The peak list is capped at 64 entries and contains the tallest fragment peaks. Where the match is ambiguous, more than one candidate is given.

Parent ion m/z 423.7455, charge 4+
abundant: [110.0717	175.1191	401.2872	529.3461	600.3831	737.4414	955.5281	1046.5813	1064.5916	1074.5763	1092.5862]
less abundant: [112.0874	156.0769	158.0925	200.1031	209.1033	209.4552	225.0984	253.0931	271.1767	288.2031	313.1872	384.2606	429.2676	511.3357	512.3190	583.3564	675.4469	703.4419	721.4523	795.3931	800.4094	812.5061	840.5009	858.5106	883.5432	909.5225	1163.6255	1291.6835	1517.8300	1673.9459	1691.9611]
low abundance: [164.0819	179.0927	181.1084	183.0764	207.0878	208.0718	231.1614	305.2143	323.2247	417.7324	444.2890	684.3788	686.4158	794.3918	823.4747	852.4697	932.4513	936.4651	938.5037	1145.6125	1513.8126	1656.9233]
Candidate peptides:
1. [TMTpro]-RLEHN[Deamidated]HAQLLR (prob. 0.99)
Mass error: -1.3 ppm
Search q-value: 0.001
Protein: Caveolae-associated protein 2 (CAVIN2, A0A9F2N561)
Location: 143-153
Protein's organism: Python bivittatus
Residues whose order the peaks leave open: L2-E3
Peak annotations: 110.0717 [imm H] | 112.0874 [imm R-NH3] | 158.0925 [y1-NH3] | 175.1191 [y1] | 181.1084 [int. HA-CO] | 200.1031 [int. AQ] | 209.1033 [int. HA] | 225.0984 [int. HN[Deamidated]-CO] | 231.1614 [b1²⁺] | 253.0931 [int. HN[Deamidated]] | 271.1767 [y2-NH3] | 288.2031 [y2] | 305.2143 [cleaved tag] | 313.1872 [int. AQL] | 384.2606 [y3-NH3] | 401.2872 [y3] | 511.3357 [y4-H2O] | 512.3190 [y4-NH3] | 529.3461 [y4] | 583.3564 [y5-NH3] | 600.3831 [y5] | 675.4469 [a3] | 686.4158 [b3-NH3] | 703.4419 [b3] | 737.4414 [y6] | 812.5061 [a4] | 823.4747 [b4-NH3] | 840.5009 [b4] | 852.4697 [y7] | 938.5037 [b5-NH3] | 955.5281 [b5] | 1064.5916 [a6] | 1074.5763 [b6-H2O] | 1092.5862 [b6] | 1145.6125 [b7-H2O] | 1163.6255 [b7] | 1291.6835 [b8] | 1691.9611 [p]

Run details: Material from Python bivittatus was analysed. The sample: material: heart ventricle tissue; mixed: pooled feeding timepoints (TMT multiplex). Proteolysis was carried out with trypsin. Instrument: Q Exactive HF-X. Peaks come from MaxQuant's processed lists, in which most multiply charged fragments are given as 1+.